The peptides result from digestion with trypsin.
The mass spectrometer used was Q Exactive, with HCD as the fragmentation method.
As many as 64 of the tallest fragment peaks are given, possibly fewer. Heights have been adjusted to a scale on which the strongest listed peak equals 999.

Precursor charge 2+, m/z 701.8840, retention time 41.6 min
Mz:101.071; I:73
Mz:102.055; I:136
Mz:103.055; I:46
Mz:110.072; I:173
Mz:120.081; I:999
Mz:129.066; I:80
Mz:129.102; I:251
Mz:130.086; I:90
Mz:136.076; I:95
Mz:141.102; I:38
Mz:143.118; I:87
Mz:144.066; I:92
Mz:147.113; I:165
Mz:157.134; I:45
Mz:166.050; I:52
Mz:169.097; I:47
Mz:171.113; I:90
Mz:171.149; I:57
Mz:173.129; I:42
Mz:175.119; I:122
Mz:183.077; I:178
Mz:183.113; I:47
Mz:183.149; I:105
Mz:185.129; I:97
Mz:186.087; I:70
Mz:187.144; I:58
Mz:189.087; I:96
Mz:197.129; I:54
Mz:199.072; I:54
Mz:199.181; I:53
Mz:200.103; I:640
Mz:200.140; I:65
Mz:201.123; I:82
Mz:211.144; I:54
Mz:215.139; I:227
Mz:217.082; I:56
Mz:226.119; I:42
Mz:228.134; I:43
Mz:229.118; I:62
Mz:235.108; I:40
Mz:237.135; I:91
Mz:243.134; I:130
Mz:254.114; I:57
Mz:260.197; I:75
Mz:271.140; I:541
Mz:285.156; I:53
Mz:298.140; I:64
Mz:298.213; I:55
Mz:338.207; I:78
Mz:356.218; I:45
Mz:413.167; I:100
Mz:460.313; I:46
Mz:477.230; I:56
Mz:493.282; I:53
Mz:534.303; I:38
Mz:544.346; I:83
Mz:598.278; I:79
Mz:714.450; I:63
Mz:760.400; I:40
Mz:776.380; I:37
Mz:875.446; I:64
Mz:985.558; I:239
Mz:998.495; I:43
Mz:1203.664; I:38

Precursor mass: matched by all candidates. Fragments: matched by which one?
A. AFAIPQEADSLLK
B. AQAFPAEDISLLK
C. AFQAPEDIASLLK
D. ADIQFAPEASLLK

It is B, AQAFPAEDISLLK. b and y ions that find a matching peak: 3 for A, 8 for B, 5 for C and 3 for D.

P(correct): 0.99
Assigned peaks:
imm. F: 120.081
b_2: 200.103
b_3: 271.140
y_1-H2O: 129.102
y_9: 985.558
b_2-NH3: 183.077
y_1: 147.113
imm. E: 102.055
PAED internal: 413.167
y_1-NH3: 130.086
IS internal: 201.123
y_2: 260.197
imm. Q: 101.071
PAE internal: 298.140
DI internal: 229.118
b_3-NH3: 254.114
y_9++: 493.282
PA internal: 169.097
IS-H2O internal: 183.113
y_4: 460.313
IS-CO internal: 173.129
y_11: 1203.664
PA-CO internal: 141.102
Probable co-eluting peptide: EILAVVEAVSNEK, charge 2, m/z 700.89; its peaks: b_2 243.134, b_3 356.218, y_4 477.230, y_7 776.380, y_8 875.446